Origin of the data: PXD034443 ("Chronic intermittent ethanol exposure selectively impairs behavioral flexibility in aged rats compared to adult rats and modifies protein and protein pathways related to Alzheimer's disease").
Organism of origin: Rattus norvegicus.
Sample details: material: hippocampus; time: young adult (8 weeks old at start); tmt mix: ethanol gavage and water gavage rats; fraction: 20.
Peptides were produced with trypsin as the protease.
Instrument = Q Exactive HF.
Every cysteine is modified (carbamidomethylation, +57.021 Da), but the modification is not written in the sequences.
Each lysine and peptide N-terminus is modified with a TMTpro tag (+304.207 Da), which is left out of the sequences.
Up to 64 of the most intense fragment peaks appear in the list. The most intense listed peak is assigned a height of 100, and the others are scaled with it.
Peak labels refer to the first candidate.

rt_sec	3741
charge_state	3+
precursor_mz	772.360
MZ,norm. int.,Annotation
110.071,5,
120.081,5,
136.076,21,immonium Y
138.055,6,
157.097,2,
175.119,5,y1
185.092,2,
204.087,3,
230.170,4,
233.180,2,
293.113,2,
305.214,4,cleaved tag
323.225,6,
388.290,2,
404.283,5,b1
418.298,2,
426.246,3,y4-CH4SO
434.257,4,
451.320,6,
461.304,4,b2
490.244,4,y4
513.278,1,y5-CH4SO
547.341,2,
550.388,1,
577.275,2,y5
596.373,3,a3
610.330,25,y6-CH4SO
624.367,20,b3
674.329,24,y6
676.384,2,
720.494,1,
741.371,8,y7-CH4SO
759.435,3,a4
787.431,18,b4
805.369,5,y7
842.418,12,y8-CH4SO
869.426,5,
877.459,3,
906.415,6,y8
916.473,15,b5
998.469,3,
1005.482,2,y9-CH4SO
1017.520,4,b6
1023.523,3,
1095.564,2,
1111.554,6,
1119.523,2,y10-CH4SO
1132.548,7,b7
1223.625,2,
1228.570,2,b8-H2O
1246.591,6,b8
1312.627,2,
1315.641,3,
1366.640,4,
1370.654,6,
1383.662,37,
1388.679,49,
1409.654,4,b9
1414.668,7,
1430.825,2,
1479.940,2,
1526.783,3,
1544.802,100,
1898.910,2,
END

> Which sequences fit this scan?
VGYYETDNYTMPSPAM(+15.99)R, probability 99%

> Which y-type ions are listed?
y1, y4, y5, y6, y7 and y8.

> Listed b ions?
b1, b2, b3, b4, b5, b6, b7, b8 and b9.